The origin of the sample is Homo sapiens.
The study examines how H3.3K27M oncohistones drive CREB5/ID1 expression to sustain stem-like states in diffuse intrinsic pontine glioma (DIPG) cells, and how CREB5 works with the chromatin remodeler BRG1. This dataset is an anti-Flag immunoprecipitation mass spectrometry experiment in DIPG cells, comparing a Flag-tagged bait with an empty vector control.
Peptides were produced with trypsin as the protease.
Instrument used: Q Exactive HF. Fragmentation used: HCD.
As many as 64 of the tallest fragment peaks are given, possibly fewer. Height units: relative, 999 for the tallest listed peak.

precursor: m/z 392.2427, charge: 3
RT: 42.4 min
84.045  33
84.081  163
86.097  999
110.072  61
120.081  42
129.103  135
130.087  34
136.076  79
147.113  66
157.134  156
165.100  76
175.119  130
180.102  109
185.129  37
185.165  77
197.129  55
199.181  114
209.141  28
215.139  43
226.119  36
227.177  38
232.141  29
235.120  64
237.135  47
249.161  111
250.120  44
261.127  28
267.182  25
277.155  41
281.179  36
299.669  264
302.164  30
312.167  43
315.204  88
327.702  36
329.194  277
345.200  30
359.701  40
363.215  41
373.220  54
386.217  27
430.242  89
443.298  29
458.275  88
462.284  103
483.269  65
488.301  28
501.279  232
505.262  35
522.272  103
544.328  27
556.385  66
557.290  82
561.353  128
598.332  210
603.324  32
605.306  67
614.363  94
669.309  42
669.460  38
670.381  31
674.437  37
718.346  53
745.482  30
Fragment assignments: 175.119 [y1], 232.141 [y2], 329.194 [y3], 165.100 [y3 2+], 430.242 [y4], 501.279 [y5], 614.363 [y6], 363.215 [b3], 462.284 [b4], 561.353 [b5], 281.179 [b5 2+], 674.437 [b6], 312.167 [y3-NH3], 483.269 [y5-H2O], 345.200 [b3-H2O], 544.328 [b5-NH3], 157.134 [int(IA-CO)], 185.129 [int(IA)], 209.141 [int(HV-CO)], 235.120 [int(PH)], 237.135 [int(HV)], 84.081 [immonium K-NH3], 86.097 [immonium L/I], 110.072 [immonium H]
Likeliest peptide: KPHVVIATPGR, secure
Mods: none | Molecular formula: C53H91N17O13 | Calculated mass: 1173.6982 Da | Matched intensity: 54% | Backbone bonds with an ion: 8 of 10 | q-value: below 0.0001 | Protein: Probable ATP-dependent RNA helicase DDX49 (DDX49, Q9Y6V7) | Organism: Homo sapiens | Measured neutral mass: 1173.706 Da | Order not fixed by the main ion series: K1-H3